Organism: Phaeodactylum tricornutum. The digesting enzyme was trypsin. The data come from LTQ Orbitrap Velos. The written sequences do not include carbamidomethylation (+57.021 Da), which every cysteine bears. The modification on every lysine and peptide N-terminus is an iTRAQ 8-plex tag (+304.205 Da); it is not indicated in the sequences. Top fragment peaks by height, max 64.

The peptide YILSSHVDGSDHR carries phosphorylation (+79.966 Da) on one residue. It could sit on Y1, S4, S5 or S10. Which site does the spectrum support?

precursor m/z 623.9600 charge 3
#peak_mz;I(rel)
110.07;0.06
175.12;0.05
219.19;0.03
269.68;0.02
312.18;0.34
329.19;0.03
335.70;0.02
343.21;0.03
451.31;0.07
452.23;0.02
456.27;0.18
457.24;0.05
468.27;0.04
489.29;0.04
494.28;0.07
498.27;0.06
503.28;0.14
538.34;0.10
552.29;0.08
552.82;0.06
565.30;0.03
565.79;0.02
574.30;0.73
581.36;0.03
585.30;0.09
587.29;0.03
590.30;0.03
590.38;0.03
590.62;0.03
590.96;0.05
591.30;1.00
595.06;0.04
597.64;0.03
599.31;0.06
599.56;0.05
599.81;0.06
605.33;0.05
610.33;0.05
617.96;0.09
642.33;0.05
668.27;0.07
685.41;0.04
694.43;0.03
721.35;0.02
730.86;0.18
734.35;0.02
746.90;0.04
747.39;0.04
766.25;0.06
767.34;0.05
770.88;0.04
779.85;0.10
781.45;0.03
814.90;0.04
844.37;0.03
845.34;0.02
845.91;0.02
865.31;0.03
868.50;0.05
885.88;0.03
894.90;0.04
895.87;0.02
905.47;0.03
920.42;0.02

The modification is assigned to S10: YILSSHVDGS[Phospho]DHR. For b6++ at 503.28, b7++ at 552.82 and y6 at 766.25, S10 gives a match and placement on S5 gives none. The evidence from b6++ at 503.28, b7++ at 552.82 and y6 at 766.25 fits S10 and not S4. Evidence: b6++ at 503.28, b7++ at 552.82 and y6 at 766.25. Fits S10. Does not fit Y1.

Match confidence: near certain
Explained peaks:
mz,ion
591.30,precursor-H3PO4+++
312.18,y2
730.86,b11-H3PO4++
503.28,b6++
779.85,b11++
617.96,precursor-H2O+++
668.27,y6-H3PO4
494.28,b6-H2O++
552.82,b7++
766.25,y6
110.07,imm. H
868.50,b5
175.12,y1
767.34,y7-H3PO4
610.33,b8++
468.27,b1
865.31,y7
581.36,b2
694.43,b3